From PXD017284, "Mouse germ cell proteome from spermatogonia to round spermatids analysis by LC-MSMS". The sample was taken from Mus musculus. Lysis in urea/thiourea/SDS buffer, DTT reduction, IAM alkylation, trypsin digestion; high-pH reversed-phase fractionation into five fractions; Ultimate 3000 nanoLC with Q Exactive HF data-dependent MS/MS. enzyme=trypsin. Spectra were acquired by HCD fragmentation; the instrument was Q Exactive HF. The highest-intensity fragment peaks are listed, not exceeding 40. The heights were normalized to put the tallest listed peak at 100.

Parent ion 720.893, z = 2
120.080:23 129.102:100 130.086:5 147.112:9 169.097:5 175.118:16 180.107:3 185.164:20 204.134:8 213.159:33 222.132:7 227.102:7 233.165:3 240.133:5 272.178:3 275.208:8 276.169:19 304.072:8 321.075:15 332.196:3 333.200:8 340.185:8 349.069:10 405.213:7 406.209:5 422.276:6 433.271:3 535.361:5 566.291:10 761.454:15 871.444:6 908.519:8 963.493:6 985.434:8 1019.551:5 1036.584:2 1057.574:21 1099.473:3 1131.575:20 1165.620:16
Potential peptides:
* FKEQFPEIFKK, firm, 99%
Mods: none | Molecular formula: C71H105N15O17 | Backbone bonds with an ion: 8 of 10 | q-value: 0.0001 | Source protein: MCG1035416 (mCG_1035416, A0ABJ3HKR0) | Position in protein: 140-150 | Protein's organism: Mus musculus
Annotated peaks: y1-H2O at 129.102; imm. F at 120.080; b2 at 276.169; y9 at 1165.620; y6 at 761.454; y1 at 147.112; y7 at 908.519; y2 at 275.208; internal PEI at 340.185; b3 at 405.213; y3 at 422.276; y8-NH3 at 1019.551; y4 at 535.361; y1-NH3 at 130.086; y8 at 1036.584